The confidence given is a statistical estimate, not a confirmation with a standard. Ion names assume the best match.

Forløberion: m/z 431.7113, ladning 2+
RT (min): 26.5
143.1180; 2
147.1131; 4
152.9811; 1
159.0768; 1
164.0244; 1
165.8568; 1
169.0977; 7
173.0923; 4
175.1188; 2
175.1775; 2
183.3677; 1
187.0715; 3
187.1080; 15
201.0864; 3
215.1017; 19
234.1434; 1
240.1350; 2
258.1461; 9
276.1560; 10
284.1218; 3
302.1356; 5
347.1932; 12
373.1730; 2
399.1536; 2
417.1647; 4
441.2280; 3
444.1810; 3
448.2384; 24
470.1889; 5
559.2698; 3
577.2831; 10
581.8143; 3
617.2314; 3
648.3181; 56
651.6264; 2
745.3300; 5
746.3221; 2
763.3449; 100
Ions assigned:
y1	147.1131
y2	276.1560
y3	347.1932
y4	448.2384
y5	577.2831
y6	648.3181
y7	763.3449
b2	215.1017
y5-H2O	559.2698
y7-H2O	745.3300
y7-NH3	746.3221
y7-H2O++	373.1730
a2	187.1080
a3	258.1461
internal DA-CO	159.0768
internal TA	173.0923
internal DA	187.0715
internal AE	201.0864
internal AET-H2O	284.1218
internal AET	302.1356
Sequences that fit:
* VDAETAEK: 0.99
Chemical formula: C35H59N9O16
Bonds covered: 7 of 7
Protein match: Immunoglobulin G-binding protein G (spg, P06654)
Location: 317-324
Measured neutral mass: 861.408 Da

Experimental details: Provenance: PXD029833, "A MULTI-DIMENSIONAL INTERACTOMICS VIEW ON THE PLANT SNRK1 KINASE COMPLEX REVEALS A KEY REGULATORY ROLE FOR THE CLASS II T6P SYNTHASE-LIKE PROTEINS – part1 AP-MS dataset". In terms of species, the sample is from Arabidopsis thaliana. Proteins were proteolysed with trypsin.